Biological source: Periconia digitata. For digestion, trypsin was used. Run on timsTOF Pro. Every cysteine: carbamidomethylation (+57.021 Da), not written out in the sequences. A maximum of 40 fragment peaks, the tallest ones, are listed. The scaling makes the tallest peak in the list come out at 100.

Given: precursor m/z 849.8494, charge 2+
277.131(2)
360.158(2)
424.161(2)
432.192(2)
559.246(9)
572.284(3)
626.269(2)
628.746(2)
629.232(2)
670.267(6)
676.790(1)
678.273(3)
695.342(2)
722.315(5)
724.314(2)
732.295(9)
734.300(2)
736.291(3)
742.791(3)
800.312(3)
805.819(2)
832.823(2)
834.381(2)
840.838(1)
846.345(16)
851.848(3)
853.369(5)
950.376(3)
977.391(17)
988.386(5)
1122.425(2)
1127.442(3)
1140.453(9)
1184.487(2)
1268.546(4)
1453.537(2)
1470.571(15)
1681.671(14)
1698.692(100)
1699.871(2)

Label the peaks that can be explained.
* 572.28 = y6
* 732.30 = y7 +C
* 846.35 = y8 +N
* 977.39 = y9 +M
* 1140.45 = y10 +Y
* 670.27 = y12^2 +AQ
* 1470.57 = y13 +M
* 800.31 = y14^2 +E
* 360.16 = b3 +VEM
* 559.25 = b5 +AQ
* 722.32 = b6 +Y
* 853.37 = b7 +M
* 1127.44 = b9 +NC
* 1453.54 = b13
* 1122.43 = y10-H2O
* 950.38 = b8-NH3
* 840.84 = precursor-H2O^2
* 1698.69 = precursor

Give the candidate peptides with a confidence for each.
{"VEMAQYMNCGPDGAR": "99%"}

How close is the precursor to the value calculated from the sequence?
m/z (calc) = 849.8553; error = -6.9 ppm.

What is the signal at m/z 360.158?
m/z: 360.158 | Ion: b3 | Description: the first 3 residues (VEM), charge 1+

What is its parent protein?
1,3-beta-glucanosyltransferase (PDIGIT_LOCUS5878, A0A9W4UDD3), residues 209 to 223.

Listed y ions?
y6, y7, y8, y9, y10, y12, y13 and y14.